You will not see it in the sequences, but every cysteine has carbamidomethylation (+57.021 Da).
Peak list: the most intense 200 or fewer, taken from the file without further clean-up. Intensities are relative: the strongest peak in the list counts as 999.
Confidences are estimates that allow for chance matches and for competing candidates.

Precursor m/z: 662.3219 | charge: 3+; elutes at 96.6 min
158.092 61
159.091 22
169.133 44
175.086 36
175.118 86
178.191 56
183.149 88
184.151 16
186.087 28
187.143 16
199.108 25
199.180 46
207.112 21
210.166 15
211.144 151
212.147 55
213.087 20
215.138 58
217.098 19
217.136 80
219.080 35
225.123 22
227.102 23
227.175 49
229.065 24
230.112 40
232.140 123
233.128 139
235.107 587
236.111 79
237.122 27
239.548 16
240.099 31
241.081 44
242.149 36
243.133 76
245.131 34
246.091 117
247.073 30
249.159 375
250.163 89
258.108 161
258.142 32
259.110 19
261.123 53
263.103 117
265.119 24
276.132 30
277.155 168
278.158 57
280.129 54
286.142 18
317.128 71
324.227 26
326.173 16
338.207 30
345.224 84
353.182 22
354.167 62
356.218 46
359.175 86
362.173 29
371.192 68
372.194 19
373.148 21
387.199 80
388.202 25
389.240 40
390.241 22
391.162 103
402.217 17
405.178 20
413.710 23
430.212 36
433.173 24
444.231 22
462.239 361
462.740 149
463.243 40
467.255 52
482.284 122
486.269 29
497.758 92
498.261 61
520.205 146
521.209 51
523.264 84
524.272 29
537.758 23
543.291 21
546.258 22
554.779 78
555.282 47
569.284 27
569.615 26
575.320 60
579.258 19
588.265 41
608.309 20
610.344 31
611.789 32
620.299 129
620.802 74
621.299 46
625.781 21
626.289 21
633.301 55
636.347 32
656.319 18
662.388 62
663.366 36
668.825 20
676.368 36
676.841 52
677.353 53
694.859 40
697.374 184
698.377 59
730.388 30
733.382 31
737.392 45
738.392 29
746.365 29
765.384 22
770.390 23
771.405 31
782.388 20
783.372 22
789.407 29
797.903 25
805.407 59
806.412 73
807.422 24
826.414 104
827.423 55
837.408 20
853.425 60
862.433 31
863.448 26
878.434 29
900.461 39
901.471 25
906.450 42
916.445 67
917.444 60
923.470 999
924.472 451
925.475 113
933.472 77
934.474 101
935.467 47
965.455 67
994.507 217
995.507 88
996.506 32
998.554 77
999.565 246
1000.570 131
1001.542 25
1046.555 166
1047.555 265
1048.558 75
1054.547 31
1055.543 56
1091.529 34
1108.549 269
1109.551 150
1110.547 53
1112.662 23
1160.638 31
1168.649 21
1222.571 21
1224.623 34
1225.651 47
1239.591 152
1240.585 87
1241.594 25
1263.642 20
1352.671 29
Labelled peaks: 175.12: y(1) +R, 232.14: y(2) +G, 345.22: y(3) +L, 482.28: y(4) +H, 610.34: y(5) +Q, 697.37: y(6) +S, 826.41: y(7) +E, 413.71: y(7)++, 923.47: y(8) +P, 462.24: y(8)++, 994.51: y(9) +A, 497.76: y(9)++, 1108.55: y(10) +N, 554.78: y(10)++, 1239.59: y(11) +M, 620.30: y(11)++, 1352.67: y(12) +L, 676.84: y(12)++, 733.38: y(13)++ +L, 797.90: y(14)++ +E, 263.10: b(2) +DF, 391.16: b(3) +Q, 520.21: b(4) +E, 746.37: b(6) +LL, 158.09: y(1)-NH3, 906.45: y(8)-NH3, 1091.53: y(10)-NH3, 1222.57: y(11)-NH3, 611.79: y(11)-NH3++, 853.43: y(15)-NH3++, 373.15: b(3)-H2O, 235.11: a(2), 656.32: precursor-H2O+++, 186.09: internal NA, 199.11: internal PE-CO, 199.18: internal LL-CO, 215.14: internal EL-CO, 217.14: internal LM-CO, 225.12: internal EL-H2O, 227.10: internal PE, 227.18: internal LL, 230.11: internal QE-CO, 240.10: internal QE-H2O, 243.13: internal EL, 245.13: internal LM, 246.09: internal MN, 258.11: internal QE, 276.13: internal FQ, 317.13: internal MNA, 338.21: internal ELL-H2O, 353.18: internal QEL-H2O, 356.22: internal ELL, 359.18: internal LMN, 371.19: internal QEL, 405.18: internal FQE, 430.21: internal LMNA, 236.11: a(2) 13C, 259.11: internal QE 13C, 372.19: internal QEL 13C, 462.74: y(8)++ 13C, 463.24: y(8)++ 13C2, 498.26: y(9)++ 13C, 521.21: b(4) 13C, 555.28: y(10)++ 13C, 620.80: y(11)++ 13C, 621.30: y(11)++ 13C2, 698.38: y(6) 13C, 827.42: y(7) 13C, 924.47: y(8) 13C, 925.48: y(8) 13C2, 995.51: y(9) 13C, 996.51: y(9) 13C2, 1109.55: y(10) 13C, 1110.55: y(10) 13C2, 1240.59: y(11) 13C, 1241.59: y(11) 13C2
Proposed sequence: DFQELLMNAPESQHLGR
Conf.: 99%
Other possibilities: none
Mods: none
Calculated monoisotopic mass: 1983.9473 Da
Error: -1.7 ppm
Matched intensity: 59%
From protein: Retinal-specific phospholipid-transporting ATPase ABCA4 (ABCA4, P78363)
Taxon: Homo sapiens
Observed mass: 1983.944 Da
Stretches of unproven order: D1-F2
Further peaks fit a co-eluting peptide: VENHGLVELDDKPTVVYTISNFR, 4+, precursor 662.09. Ions: 523.26: y(4), 636.35: y(5), 737.39: y(6), 878.43: b(8), 900.46: y(7)

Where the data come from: The sample is from Homo sapiens. The sample: material: retinal pigment epithelium, organelle-enriched fraction; clinical group: early AMD (Minnesota Grading System stage 2). The peptides result from digestion with trypsin. Instrument of acquisition: Orbitrap Fusion Lumos.